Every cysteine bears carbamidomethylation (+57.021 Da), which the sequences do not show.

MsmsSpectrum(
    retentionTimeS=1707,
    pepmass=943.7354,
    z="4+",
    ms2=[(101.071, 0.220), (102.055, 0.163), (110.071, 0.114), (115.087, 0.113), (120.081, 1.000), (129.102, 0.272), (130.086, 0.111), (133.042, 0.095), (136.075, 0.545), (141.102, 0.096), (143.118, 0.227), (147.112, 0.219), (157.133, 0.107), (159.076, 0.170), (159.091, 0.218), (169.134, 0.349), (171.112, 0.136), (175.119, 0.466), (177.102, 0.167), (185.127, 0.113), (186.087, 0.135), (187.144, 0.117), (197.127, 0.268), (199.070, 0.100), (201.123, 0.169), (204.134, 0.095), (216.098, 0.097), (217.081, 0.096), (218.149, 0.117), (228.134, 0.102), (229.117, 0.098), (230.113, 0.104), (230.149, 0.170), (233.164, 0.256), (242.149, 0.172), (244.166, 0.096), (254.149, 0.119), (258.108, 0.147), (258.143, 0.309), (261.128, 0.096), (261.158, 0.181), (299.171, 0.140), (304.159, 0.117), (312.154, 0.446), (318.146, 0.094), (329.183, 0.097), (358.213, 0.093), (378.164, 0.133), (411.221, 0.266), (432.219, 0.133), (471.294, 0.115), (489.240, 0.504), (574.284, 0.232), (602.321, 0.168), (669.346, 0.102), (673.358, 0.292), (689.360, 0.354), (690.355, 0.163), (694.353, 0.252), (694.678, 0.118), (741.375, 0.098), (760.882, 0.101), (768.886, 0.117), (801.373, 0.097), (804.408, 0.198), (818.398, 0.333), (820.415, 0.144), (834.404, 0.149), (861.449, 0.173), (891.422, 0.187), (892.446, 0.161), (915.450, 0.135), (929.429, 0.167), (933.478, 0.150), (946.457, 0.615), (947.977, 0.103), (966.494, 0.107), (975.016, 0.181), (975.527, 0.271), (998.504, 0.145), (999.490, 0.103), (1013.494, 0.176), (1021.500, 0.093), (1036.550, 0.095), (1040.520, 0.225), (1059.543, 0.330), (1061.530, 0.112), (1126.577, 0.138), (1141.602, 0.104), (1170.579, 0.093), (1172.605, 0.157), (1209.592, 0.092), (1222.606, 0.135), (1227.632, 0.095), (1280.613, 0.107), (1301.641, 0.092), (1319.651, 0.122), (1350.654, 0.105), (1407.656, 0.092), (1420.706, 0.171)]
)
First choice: FLPVDVYVPGCPPRPEAFLQGLM[Oxidation]LLQESIGQER
Match probability: 0.99
Mods: oxidation on M23
Calculated mass: 3770.9164 Da
Share of listed intensity explained: 49%
Bonds covered: 17 of 32
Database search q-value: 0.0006
Precursor neutral mass: 3770.912 Da
Assignments:
| m/z | ion |
|---|---|
| 101.071 | imm. Q |
| 102.055 | imm. E |
| 120.081 | imm. F |
| 133.042 | imm. C(cam) |
| 136.075 | imm. Y |
| 175.119 | y1 |
| 233.164 | a2 |
| 254.149 | int. VPG |
| 258.143 | int. SIG |
| 261.158 | b2 |
| 299.171 | int. LQG |
| 304.159 | y2 |
| 312.154 | int. PVD |
| 318.146 | int. GLM[Oxidation] |
| 358.213 | b3 |
| 378.164 | int. DVY |
| 411.221 | int. PVDV |
| 432.219 | y3 |
| 489.240 | y4 |
| 574.284 | int. PVDVY |
| 602.321 | y5 |
| 673.358 | int. PVDVYV |
| 689.360 | y6 |
| 801.373 | y7-NH3 |
| 818.398 | y7 |
| 929.429 | y8-NH3 |
| 946.457 | y8 |
| 947.977 | b17(2+) |
| 966.494 | y17-NH3(2+) |
| 975.016 | y17(2+) |
| 1021.500 | b18(2+) |
| 1059.543 | y9 |
| 1170.579 | b21(2+) |
| 1172.605 | y10 |
| 1301.641 | y11-H2O |
| 1319.651 | y11 |

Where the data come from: Protein cleavage by trypsin. Fragmentation by HCD; spectra measured on Q Exactive HF.